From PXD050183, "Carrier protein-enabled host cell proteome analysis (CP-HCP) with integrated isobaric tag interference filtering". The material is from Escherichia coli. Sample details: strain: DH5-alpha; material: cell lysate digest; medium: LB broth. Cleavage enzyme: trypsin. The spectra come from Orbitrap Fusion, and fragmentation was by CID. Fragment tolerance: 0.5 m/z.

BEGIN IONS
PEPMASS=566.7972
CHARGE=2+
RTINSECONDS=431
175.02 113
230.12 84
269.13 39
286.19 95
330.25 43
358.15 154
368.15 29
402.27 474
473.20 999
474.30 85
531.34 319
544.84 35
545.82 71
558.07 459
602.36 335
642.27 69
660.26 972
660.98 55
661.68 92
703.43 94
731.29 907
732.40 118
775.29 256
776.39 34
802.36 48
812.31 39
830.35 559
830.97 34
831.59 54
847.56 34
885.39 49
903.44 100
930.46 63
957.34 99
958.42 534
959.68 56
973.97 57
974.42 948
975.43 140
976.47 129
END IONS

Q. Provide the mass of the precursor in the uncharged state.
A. Take the m/z, subtract 1.00728, multiply what remains by 2, and you get 1131.580 Da.

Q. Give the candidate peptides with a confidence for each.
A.
* [+229.1629]-QDEEVQR - 0.99

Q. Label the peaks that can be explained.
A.
- 175.02: y1+
- 286.19: y2-NH3+
- 330.25: a1+
- 358.15: b1+
- 402.27: y3+
- 473.20: b2+
- 474.30: b2+ 13C
- 531.34: y4+
- 558.07: prec-H2O++
- 602.36: b3+
- 642.27: y5-H2O+
- 660.26: y5+
- 731.29: b4+
- 732.40: b4+ 13C
- 775.29: y6+
- 776.39: y6+ 13C
- 802.36: a5+
- 812.31: b5-H2O+
- 830.35: b5+
- 930.46: a6+
- 958.42: b6+